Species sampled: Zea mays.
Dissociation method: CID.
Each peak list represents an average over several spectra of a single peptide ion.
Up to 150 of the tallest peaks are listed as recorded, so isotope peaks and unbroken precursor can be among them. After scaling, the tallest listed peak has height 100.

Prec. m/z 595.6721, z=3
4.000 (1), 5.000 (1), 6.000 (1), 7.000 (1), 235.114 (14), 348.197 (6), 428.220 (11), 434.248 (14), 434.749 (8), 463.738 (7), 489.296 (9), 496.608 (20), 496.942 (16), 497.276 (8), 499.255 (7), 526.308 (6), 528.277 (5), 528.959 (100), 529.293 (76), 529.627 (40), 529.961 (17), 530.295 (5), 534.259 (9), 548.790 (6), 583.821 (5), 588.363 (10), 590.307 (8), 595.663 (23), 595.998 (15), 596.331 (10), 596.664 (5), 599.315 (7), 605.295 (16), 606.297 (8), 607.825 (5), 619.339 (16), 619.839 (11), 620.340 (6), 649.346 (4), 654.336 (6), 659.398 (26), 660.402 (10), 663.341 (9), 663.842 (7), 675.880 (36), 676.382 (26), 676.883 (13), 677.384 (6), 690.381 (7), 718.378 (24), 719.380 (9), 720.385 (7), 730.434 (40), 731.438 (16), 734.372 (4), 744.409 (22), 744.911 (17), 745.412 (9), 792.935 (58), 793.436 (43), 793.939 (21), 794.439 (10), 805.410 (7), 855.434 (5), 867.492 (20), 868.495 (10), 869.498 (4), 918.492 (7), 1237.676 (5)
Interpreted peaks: 489.30 (y4) | 588.36 (y5 +V) | 659.40 (y6 +A) | 730.43 (y7 +A) | 867.49 (y8 +H) | 434.25 (y8 2+) | 526.31 (y10 2+ +AI) | 583.82 (y11 2+ +D) | 1237.68 (y12 +A) | 675.88 (y13 2+ +L) | 744.41 (y14 2+ +H) | 496.61 (y14 3+) | 792.94 (y15 2+ +P) | 528.96 (y15 3+) | 734.37 (b7) | 805.41 (b8 +A) | 918.49 (b9 +I) | 528.28 (b10 2+ +H) | 599.32 (b12 2+ +AA) | 590.31 (b12-H2O 2+) | 595.66 (prec 3+) | 235.11 (int PH) | 348.20 (int PHL) | 534.26 (int PHLAD) | 605.30 (int PHLADA) | 434.75 (y8 2+ isotope) | 496.94 (y14 3+ isotope) | 497.28 (y14 3+ 2nd isotope) | 529.29 (y15 3+ isotope) | 529.63 (y15 3+ 2nd isotope) | 529.96 (y15 3+ 3rd isotope) | 596.00 (prec 3+ isotope) | 596.33 (prec 3+ 2nd isotope) | 596.66 (prec 3+ 3rd isotope) | 606.30 (int PHLADA isotope) | 660.40 (y6 isotope) | 676.38 (y13 2+ isotope) | 676.88 (y13 2+ 2nd isotope) | 677.38 (y13 2+ 3rd isotope) | 731.44 (y7 isotope) | 744.91 (y14 2+ isotope) | 745.41 (y14 2+ 2nd isotope) | 793.44 (y15 2+ isotope) | 793.94 (y15 2+ 2nd isotope) | 794.44 (y15 2+ 3rd isotope) | 868.50 (y8 isotope) | 869.50 (y8 2nd isotope)
First choice: TVPHLADAIHAAVTQLK, 0.99
PTMs: none; Molecular formula: C80H133N23O23; Theoretical neutral mass: 1783.9945 Da; Intensity explained: 85%; Order not fixed by the main ion series: T1-V2, T14-K17